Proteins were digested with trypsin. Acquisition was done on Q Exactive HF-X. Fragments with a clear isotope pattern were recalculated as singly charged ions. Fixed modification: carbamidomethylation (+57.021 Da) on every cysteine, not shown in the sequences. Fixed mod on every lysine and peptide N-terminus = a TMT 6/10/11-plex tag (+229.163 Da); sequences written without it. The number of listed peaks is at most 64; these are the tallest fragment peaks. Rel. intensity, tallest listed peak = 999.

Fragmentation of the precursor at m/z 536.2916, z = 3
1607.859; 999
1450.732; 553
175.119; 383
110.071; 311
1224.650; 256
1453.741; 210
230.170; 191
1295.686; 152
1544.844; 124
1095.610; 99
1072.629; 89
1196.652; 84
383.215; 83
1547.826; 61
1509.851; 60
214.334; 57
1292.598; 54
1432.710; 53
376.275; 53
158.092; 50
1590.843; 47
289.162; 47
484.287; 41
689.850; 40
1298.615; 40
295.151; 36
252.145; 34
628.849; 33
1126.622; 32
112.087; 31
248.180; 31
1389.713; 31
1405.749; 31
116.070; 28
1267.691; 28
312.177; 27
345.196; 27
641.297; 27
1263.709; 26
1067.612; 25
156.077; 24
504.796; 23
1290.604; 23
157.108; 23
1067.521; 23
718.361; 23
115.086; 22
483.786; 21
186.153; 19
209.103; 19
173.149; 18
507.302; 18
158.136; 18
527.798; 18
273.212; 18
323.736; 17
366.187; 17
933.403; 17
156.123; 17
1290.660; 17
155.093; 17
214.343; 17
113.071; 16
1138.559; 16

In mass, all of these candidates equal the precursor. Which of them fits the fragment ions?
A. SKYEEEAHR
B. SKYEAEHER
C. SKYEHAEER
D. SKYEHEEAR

SKYEEEAHR, candidate A. b and y ions matched in the spectrum: 10 for A, 5 for B, 5 for C and 5 for D.

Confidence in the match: 99%
Fragment annotation:
* 175.119 = y1
* 312.177 = y2
* 383.215 = y3
* 641.297 = y5
* 933.403 = y7
* 1290.660 = y8
* 483.786 = b4 2+
* 1095.610 = b5
* 1224.650 = b6
* 1295.686 = b7
* 157.108 = y1-H2O
* 158.092 = y1-NH3
* 295.151 = y2-NH3
* 366.187 = y3-NH3
* 1067.612 = a5
* 1196.652 = a6
* 1267.691 = a7
* 110.071 = H immonium
* 112.087 = R-NH3 immonium
* 230.170 = cleaved tag